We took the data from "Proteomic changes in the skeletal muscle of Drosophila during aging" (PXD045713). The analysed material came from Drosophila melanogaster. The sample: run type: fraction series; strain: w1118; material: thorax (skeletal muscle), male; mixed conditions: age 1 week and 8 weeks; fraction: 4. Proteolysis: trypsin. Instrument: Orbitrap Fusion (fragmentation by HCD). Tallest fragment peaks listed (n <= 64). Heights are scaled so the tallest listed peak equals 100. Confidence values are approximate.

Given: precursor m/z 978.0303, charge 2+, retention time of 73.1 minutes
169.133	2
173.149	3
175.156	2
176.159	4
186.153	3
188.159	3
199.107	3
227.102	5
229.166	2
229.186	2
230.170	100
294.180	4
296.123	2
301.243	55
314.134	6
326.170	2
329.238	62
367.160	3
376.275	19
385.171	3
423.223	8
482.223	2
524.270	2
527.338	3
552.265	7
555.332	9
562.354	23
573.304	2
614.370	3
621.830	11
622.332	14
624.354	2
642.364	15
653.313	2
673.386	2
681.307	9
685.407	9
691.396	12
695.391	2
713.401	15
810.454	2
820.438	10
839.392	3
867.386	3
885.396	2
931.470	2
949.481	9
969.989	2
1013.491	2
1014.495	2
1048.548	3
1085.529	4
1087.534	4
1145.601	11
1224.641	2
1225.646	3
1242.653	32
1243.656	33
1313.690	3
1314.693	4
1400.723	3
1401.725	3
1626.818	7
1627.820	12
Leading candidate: (tmt)-VPESAPPVEEEWK(tmt) (0.99)
PTMs: a TMT 6/10/11-plex tag on the N-terminus and a TMT 6/10/11-plex tag on K13
Formula: C84[13C]8H141N17[15N]2O27
Calculated monoisotopic mass: 1954.0453 Da
Precursor mass error: +0.4 ppm
Matched intensity: 92%
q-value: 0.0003
Observed mass: 1954.046 Da
Order not fixed by the main ion series: P2-E3
Assignments: 230.17 cleaved tag, 329.24 b(1), 301.24 a(1), 1243.66 y(8) isotope, 1242.65 y(8), 562.35 y(2), 376.28 y(1), 642.36 b(4), 713.40 b(5), 622.33 y(8)(2+) isotope, 1627.82 y(12) isotope, 691.40 y(3), 621.83 y(8)(2+), 1145.60 y(7), 820.44 y(4), 555.33 b(3), 949.48 y(5), 685.41 a(5), 681.31 internal PPVEEE, 423.22 internal PPVE, 1626.82 y(12), 552.27 internal PPVEE, 314.13 internal PES, 227.10 internal PE, 294.18 internal PPV, 1314.69 y(9) isotope, 1401.73 y(10) isotope, 385.17 internal PESA, 614.37 a(4), 527.34 a(3), 1048.55 y(6), 1313.69 y(9), 1400.72 y(10), 1225.65 y(8)-H2O isotope, 199.11 internal PE-CO, 1224.64 y(8)-H2O, 482.22 internal PESAP, 296.12 internal PES-H2O, 673.39 y(3)-H2O, 931.47 y(5)-H2O, 810.45 b(6), 624.35 b(4)-H2O, 326.17 internal PVE, 573.30 y(7)(2+), 695.39 b(5)-H2O